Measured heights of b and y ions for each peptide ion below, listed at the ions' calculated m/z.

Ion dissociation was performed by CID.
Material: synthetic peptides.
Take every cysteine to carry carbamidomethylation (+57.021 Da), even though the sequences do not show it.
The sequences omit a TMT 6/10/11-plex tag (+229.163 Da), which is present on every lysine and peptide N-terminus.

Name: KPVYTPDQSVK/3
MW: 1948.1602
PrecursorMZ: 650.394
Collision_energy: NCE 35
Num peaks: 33
294.218 80 b1^2+
342.744 30 b2^2+
345.721 30 y4^2+
376.276 310 y1
392.278 170 b3^2+
403.234 30 y5^2+
451.761 260 y6^2+
473.810 589 b4^2+
475.344 300 y2
502.285 230 y7^2+
524.334 999 b5^2+
562.376 420 y3
572.860 80 b6^2+
583.816 60 y8^2+
587.428 370 b1
630.374 719 b7^2+
633.351 240 y9^2+
681.877 60 y10^2+
684.481 20 b2
690.435 460 y4
694.403 230 b8^2+
737.919 230 b9^2+
783.549 90 b3
787.453 130 b10^2+
805.462 160 y5
902.514 619 y6
946.613 130 b4
1003.562 140 y7
1047.660 200 b5
1144.713 120 b6
1166.625 40 y8
1259.740 20 b7
1362.747 70 y10

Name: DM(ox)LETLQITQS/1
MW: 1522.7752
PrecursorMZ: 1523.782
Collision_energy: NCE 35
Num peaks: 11
492.233 20 b2
605.317 40 b3
734.359 190 b4
835.407 210 b5
948.491 390 b6
1032.557 10 y9
1076.550 979 b7
1179.593 10 y10
1189.634 999 b8
1290.681 290 b9
1418.740 450 b10

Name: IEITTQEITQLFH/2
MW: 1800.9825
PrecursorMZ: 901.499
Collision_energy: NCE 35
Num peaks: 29
303.145 210 y2
343.254 210 b1
416.229 263 y3
444.235 158 y7^2+
472.297 526 b2
508.264 105 y8^2+
544.288 263 y4
558.788 210 y9^2+
585.381 631 b3
609.312 105 y10^2+
645.336 316 y5
665.854 210 y11^2+
686.429 631 b4
730.375 263 y12^2+
758.420 999 y6
787.476 578 b5
887.462 316 y7
915.535 473 b6
1015.521 105 y8
1044.578 736 b7
1116.568 105 y9
1157.661 684 b8
1217.616 158 y10
1258.709 263 b9
1330.700 158 y11
1386.768 473 b10
1459.743 158 y12
1499.852 526 b11
1646.920 947 b12

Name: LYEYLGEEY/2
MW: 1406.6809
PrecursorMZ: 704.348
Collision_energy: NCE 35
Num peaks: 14
311.124 241 y2
343.254 17 b1
440.166 34 y3
497.188 172 y4
506.318 69 b2
610.272 172 y5
635.360 172 b3
773.335 86 y6
798.424 362 b4
902.378 34 y7
911.508 999 b5
968.529 276 b6
1097.572 671 b7
1226.614 189 b8